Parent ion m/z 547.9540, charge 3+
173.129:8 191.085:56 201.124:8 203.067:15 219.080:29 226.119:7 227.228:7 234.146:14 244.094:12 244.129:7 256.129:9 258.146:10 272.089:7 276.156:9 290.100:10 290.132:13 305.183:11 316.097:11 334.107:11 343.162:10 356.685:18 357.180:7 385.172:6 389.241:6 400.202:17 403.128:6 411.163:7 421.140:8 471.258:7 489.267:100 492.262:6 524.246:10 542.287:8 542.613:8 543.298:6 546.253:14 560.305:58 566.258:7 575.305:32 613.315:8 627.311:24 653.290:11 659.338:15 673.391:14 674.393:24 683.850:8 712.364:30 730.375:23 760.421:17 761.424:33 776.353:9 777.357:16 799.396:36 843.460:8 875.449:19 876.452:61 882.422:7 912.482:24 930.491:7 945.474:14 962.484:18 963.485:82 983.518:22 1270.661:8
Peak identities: {"y2": 276.156, "y3": 389.241, "y5": 575.305, "y6": 712.364, "y6^2": 356.685, "y7": 799.396, "y7^2": 400.202, "y8": 912.482, "y9": 983.518, "y9^2": 492.262, "y12": 1270.661, "b2": 244.129, "b5": 546.253, "b6": 659.338, "b7": 730.375, "b8": 843.460, "b9": 930.491, "b12^2": 627.311, "b13^2": 683.850, "y2-H2O": 258.146, "b2-H2O": 226.119, "b7-NH3^2": 357.180, "internal-SHGE": 411.163}
Top hit: KDQSSIALSHGELEK
Estimated confidence: confident, 99%
PTMs: none | Precursor error: +2.0 ppm | Backbone bonds with an ion: 10 of 14 | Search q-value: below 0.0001 | Source protein: Myosin-9a isoform X1 (myh9a, A0A8M2BD16) | Position in protein: 200-214 | Measured neutral mass: 1640.840 Da | Residues the ladder does not order: K1-D2, G11-E12, E14-K15
Another precursor seems to contribute: MSDSLAPSASK, charge 2, m/z 547.26; its peaks: b2 219.080, y2 234.146, y3 305.183, b3 334.107, b4 421.140, y5 489.267, y6 560.305, y7 673.391, y8 760.421, y9 875.449, y10 962.484

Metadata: The sample was prepared from Danio rerio. Anti-GFP agarose immunoprecipitation from oocyte or embryo lysates, on-bead tryptic digestion; nanoLC (PepMap C18, 120 min gradient) on Orbitrap Exploris 480 or Orbitrap Eclipse with FAIMS, data-dependent acquisition. Digested with trypsin. How were the ions fragmented? By HCD.